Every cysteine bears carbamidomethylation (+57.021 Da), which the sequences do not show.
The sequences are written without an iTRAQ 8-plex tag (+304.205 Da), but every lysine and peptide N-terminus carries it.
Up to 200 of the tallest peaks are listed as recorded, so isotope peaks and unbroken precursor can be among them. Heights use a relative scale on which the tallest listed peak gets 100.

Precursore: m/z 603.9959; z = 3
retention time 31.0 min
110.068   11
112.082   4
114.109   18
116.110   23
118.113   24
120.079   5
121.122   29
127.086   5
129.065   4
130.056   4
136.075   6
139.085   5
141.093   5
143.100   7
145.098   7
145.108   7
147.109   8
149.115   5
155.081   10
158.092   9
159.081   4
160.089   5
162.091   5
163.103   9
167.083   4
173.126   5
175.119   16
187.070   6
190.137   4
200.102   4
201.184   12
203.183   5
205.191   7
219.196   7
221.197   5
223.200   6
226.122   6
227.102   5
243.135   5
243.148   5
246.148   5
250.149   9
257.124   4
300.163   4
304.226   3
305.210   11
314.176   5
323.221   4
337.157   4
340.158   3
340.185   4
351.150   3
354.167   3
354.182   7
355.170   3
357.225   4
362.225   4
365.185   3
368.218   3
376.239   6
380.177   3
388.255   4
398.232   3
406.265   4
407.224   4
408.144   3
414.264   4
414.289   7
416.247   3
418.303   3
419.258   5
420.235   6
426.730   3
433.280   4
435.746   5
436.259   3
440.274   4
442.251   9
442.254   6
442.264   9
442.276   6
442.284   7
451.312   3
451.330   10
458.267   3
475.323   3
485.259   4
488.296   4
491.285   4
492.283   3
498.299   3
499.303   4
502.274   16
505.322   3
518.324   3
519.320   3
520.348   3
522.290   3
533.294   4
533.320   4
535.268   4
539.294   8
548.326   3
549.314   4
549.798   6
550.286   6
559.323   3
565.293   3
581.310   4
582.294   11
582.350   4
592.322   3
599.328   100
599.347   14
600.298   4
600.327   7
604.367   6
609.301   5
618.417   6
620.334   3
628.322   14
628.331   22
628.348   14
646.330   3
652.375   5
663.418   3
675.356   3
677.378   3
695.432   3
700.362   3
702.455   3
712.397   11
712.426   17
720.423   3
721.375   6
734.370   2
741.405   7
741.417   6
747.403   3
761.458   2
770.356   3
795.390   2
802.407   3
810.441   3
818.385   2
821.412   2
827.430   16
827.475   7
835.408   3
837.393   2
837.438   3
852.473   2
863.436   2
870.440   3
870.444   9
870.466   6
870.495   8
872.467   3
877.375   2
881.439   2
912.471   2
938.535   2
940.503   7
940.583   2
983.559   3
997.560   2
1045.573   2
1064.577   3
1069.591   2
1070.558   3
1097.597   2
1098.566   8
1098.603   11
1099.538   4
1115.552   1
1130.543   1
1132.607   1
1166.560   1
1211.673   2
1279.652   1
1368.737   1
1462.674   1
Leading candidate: HGELELDIPGAQAR - 99%
Formula: C71[13C]7H128N23[15N]O25; Theoretical neutral mass: 1808.9688 Da; Share of listed intensity explained: 36%; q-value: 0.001; Protein match: Laminin G domain-containing protein (CSPG4, A0ABI7YH04); Protein positions: 503-516; Measured neutral mass: 1808.966 Da
Fragment assignments:
mz,ion
110.068,imm H
114.109,reporter
116.110,reporter
118.113,reporter
121.122,reporter
158.092,y1-NH3
175.119,y1
250.149,b2++
257.124,int GAQ
300.163,y6++
305.210,whole tag
426.730,b5-H2O++
442.276,b1
485.259,int ELEL
499.303,b2
502.274,y5
549.798,b7++
582.294,y6-NH3
599.328,y6
600.327,y6 M+1
628.331,b3
712.397,y7
741.417,b4
827.430,y8
870.466,b5
940.503,y9
983.559,b6
1098.566,b7
1211.673,b8

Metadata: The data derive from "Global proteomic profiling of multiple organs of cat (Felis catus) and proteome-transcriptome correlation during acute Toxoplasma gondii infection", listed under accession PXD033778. This sample is of Felis catus origin. Conditions of this sample: time: 7 days post-infection. Cleaved with trypsin. The instrument was TripleTOF 5600.